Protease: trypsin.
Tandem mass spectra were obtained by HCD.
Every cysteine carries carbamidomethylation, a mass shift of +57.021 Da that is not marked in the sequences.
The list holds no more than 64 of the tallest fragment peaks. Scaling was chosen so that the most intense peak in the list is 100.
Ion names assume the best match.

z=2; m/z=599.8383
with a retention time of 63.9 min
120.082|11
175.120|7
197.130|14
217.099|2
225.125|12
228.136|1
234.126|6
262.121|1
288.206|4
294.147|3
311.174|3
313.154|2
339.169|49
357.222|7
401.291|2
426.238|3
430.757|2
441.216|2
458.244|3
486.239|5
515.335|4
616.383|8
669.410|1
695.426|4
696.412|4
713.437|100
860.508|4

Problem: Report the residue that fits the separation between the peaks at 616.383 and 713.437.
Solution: The observed gap, 97.054, agrees with the residue mass of proline (P), 97.053.

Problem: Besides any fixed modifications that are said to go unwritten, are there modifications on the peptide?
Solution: Yes, it bears cyclisation to pyroglutamate on the N-terminus.

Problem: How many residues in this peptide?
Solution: Residue count: 10.

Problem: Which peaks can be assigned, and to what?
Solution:
- 120.082: imm F
- 175.120: y1
- 197.130: a2
- 225.125: b2
- 228.136: internal IN
- 234.126: internal NF-28
- 262.121: internal NF
- 288.206: y2
- 311.174: a3
- 313.154: internal PTN
- 339.169: b3
- 357.222: y6^2+
- 401.291: y3
- 426.238: internal PTNL
- 430.757: y7^2+
- 458.244: a4
- 486.239: b4
- 515.335: y4
- 616.383: y5
- 695.426: y6-18
- 696.412: y6-17
- 713.437: y6
- 860.508: y7

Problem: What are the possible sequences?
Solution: [Gln->pyro-Glu]-QINFPTNLIR
Confidence in the match: 99%

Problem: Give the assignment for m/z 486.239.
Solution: m/z 486.239 is due to b4, that is, the first 4 residues (QINF), charge 1+.

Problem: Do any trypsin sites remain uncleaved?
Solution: It has none.

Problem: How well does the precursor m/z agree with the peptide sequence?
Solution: The mass error is +9.5 ppm, as the calculated m/z is 599.8326.